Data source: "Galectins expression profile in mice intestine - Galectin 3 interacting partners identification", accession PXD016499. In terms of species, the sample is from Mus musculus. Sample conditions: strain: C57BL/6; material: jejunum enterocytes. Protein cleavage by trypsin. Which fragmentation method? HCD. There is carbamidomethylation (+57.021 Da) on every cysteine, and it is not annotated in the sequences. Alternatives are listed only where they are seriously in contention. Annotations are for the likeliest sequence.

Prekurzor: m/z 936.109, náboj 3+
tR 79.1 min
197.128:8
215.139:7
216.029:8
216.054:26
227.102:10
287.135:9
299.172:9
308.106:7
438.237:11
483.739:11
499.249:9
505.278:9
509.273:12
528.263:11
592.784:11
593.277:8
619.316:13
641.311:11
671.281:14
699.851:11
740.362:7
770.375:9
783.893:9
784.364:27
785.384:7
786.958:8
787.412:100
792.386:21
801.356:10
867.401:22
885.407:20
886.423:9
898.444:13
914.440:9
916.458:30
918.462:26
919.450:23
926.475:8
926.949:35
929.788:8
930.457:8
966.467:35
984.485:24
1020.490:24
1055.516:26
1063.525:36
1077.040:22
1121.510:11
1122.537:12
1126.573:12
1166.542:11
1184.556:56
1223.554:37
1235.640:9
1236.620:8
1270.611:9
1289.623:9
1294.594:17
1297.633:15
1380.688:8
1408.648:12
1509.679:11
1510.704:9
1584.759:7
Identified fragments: y4 at 505.278, y5 +N at 619.316, y7 +PA at 787.412, y8 +E at 916.458, y9 +F at 1063.525, y10 +C at 1223.554, y11 +A at 1294.594, y12 +N at 1408.648, y13 +T at 1509.679, b5 at 671.281, b6 +L at 784.364, b7 +T at 885.407, b8 +V at 984.485, b9 +A at 1055.516, b9++ at 528.263, b10 +E at 1184.556, b10++ at 592.784, b11 +I at 1297.633, b12++ +T at 699.851, b14++ +NA at 792.386, y7-NH3 at 770.375, y8-H2O at 898.444, b7-H2O at 867.401, b8-H2O at 966.467, b8-H2O++ at 483.739, b10-H2O at 1166.542, b12-H2O at 1380.688, int(LT-H2O) at 197.128, int(LT) at 215.139, int(EP) at 227.102, int(TNA) at 287.135, int(CF) at 308.106, int(PANQMV) at 641.311
Candidate: [Acetyl]-AYHEQLTVAEITNACFEPANQMVK - speculative, 30%